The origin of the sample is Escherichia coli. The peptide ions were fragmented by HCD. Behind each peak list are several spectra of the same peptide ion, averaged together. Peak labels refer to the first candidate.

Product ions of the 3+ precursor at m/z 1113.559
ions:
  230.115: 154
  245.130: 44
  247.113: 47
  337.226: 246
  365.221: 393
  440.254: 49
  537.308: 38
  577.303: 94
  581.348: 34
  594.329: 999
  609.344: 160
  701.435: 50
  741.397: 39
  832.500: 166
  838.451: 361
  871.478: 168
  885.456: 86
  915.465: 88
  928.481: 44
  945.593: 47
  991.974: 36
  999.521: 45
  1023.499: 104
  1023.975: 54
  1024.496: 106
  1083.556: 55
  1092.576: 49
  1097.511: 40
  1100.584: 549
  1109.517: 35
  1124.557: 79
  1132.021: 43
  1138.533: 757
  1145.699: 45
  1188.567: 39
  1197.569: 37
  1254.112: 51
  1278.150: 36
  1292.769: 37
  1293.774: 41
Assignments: y4 = 537.31, y7 = 832.50, y8 = 945.59, y10 = 1145.70, y11 = 1292.77, y22^2 = 1278.15, b2 = 247.11, b18^2 = 1023.98, b19^2 = 1097.51, b21^2 = 1197.57, b22^2 = 1254.11, y17-NH3^2 = 999.52, b20-H2O^2 = 1132.02, b21-H2O^2 = 1188.57, y11 M+1 = 1293.77
Potential peptides:
#1 VM[Oxidation]VTSHLGRPTEGEYN[Deamidated]EEFSLLPVVNYLK (0.90)
Mods: oxidation on M2 and deamidation on N16
Elemental formula: C150H232N36O48S
Matched intensity: 14%
From protein: Phosphoglycerate kinase (pgk, P0A799)
Stretches of unproven order: V1-M2, V3-L7, G8-E18, S20-L21, P23-V25, N26-K29